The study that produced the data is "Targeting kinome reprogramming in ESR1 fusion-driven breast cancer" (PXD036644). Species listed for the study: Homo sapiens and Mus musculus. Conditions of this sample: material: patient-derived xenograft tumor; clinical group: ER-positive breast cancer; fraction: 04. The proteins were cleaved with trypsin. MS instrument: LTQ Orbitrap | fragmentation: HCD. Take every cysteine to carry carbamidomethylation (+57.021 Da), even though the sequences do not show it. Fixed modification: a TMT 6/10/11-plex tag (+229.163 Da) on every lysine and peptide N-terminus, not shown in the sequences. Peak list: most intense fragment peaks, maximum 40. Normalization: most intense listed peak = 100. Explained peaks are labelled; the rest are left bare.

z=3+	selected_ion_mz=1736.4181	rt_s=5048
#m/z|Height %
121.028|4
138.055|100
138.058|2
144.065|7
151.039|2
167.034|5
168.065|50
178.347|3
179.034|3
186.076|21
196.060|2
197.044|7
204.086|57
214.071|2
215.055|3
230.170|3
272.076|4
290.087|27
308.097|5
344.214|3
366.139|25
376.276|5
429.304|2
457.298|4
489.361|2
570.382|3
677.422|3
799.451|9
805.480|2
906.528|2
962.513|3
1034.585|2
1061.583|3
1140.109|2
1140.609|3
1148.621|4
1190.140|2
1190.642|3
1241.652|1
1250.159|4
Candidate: none found
Measured neutral mass: 5206.232 Da